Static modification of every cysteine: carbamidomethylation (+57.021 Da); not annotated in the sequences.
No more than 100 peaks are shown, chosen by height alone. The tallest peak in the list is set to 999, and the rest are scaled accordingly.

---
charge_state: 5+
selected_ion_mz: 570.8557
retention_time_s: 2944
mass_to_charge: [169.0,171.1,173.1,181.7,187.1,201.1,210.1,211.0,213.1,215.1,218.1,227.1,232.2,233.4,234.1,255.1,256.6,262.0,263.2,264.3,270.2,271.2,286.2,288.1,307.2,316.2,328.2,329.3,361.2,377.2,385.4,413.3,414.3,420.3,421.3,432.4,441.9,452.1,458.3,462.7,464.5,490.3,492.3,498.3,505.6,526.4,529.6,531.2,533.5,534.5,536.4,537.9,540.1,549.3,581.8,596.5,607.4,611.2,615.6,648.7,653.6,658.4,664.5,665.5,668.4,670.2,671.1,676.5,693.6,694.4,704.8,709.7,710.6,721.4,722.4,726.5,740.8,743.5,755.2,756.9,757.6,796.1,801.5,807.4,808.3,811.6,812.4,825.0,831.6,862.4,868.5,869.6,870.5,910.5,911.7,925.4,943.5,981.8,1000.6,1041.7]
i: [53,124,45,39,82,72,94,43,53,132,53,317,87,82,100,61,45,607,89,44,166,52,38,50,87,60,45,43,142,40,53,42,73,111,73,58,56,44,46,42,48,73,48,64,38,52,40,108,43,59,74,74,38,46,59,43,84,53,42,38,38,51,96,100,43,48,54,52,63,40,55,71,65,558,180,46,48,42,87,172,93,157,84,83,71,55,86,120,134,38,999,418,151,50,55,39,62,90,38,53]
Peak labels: 234.1: a2 | 262.0: b2 | 307.2: y2 | 361.2: b3 | 420.3: y3 | 664.5: y5 | 721.4: y6 | 722.4: y6 iso1 | 807.4: b15-H2O²⁺ or y21³⁺ | 868.5: y7 | 869.6: y7 iso1
Ranked matches:
1. TCVADESHAGCDKSLHTLFGDELCK, 0.99
Elemental formula: C117H184N34O43S3
Theoretical neutral mass: 2849.2419 Da
Precursor error: +0.1 ppm
Cleavages seen: 7 of 24
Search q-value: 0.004
Observed mass: 2849.242 Da
Residues whose order the peaks leave open: T1-C2, A4-L18, D21-E22, C24-K25

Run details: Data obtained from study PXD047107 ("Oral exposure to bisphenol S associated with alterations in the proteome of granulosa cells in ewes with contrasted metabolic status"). Source species: Ovis aries. The study examines how chronic oral bisphenol S exposure (0 or 50 µg/kg/day) affects the granulosa cell proteome of ewes on restricted or well-fed diets, in a 2x2 design with 4 pooled biological replicates per group. The sample: strain: Ile-de-France; material: granulosa cells from preovulatory follicles; fraction: gel band 3. Proteins were digested with trypsin. Instrument | LTQ Orbitrap Velos. Fragment masses are of low resolution, good to about 0.5 m/z.